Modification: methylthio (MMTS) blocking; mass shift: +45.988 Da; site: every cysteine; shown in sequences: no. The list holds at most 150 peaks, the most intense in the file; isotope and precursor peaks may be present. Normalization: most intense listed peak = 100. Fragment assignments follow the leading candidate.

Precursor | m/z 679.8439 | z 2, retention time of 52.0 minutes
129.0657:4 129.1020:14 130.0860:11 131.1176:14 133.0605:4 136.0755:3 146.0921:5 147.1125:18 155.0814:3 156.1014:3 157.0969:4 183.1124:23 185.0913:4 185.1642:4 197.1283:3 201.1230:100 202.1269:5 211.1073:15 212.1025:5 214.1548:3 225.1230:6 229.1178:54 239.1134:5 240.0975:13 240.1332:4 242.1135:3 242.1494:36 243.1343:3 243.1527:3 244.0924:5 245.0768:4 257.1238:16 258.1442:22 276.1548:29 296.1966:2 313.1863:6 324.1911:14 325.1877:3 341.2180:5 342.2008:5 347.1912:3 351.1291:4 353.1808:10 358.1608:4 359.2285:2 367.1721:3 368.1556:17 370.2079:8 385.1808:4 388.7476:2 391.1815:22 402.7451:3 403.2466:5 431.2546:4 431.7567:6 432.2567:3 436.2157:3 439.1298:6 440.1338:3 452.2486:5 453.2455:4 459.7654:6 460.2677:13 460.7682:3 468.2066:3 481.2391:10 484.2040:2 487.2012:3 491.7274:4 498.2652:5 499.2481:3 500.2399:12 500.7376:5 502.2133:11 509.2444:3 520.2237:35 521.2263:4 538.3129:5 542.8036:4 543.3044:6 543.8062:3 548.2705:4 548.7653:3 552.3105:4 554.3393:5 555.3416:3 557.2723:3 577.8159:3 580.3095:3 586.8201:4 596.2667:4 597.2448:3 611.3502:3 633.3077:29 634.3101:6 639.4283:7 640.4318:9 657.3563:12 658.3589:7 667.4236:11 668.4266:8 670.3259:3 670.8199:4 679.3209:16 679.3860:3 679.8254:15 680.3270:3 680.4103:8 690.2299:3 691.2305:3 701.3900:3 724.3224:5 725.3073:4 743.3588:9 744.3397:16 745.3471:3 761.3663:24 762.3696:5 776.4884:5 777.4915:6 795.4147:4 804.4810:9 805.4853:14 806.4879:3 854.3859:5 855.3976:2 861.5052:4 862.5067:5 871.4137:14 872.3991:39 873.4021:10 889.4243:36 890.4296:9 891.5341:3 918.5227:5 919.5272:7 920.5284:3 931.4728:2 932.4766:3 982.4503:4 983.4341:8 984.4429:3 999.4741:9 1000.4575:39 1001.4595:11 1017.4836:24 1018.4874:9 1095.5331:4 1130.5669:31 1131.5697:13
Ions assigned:
147.1125: y1 +K
276.1548: y2 +E
391.1815: y3 +D
520.2237: y4 +E
633.3077: y5 +I
761.3663: y6 +Q
889.4243: y7 +Q
1017.4836: y8 +Q
509.2444: y8^2
1130.5669: y9 +L
229.1178: b2 +EV
342.2008: b3 +L
129.1020: y1-H2O
130.0860: y1-NH3
258.1442: y2-H2O
502.2133: y4-H2O
743.3588: y6-H2O
744.3397: y6-NH3
871.4137: y7-H2O
872.3991: y7-NH3
999.4741: y8-H2O
1000.4575: y8-NH3
500.2399: y8-H2O^2
557.2723: y9-NH3^2
211.1073: b2-H2O
324.1911: b3-H2O
452.2486: b4-H2O
580.3095: b5-H2O
201.1230: a2
214.1548: int LQ-CO
225.1230: int IE-H2O
242.1494: int LQ
243.1343: int IE
245.0768: int ED
257.1238: int QQ
341.2180: int VLQ
358.1608: int IED
370.2079: int LQQ
385.1808: int QQQ
487.2012: int IEDE
498.2652: int LQQQ
499.2481: int QQIE
202.1269: a2 iso1
243.1527: int LQ iso1
500.7376: y8-H2O^2 iso1
521.2263: y4 iso1
634.3101: y5 iso1
745.3471: y6-NH3 iso1
762.3696: y6 iso1
873.4021: y7-NH3 iso1
890.4296: y7 iso1
1001.4595: y8-NH3 iso1
1018.4874: y8 iso1
1131.5697: y9 iso1
First choice: EVLQQQIEDEK - 99%
Formula: C57H95N15O23 | Theoretical neutral mass: 1357.6725 Da | Matched intensity: 62% | Cleavages seen: 9 of 10 | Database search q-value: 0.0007 | From protein: Uncharacterized protein (AXG93_4751s1330, A0A176VHF4) | Species: Marchantia polymorpha | Precursor neutral mass: 1357.673 Da | Stretches of unproven order: E1-V2

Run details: Taxonomy: Marchantia polymorpha. The proteins underwent trypsin digestion. Instrument: Orbitrap Exploris 480; fragmentation: HCD.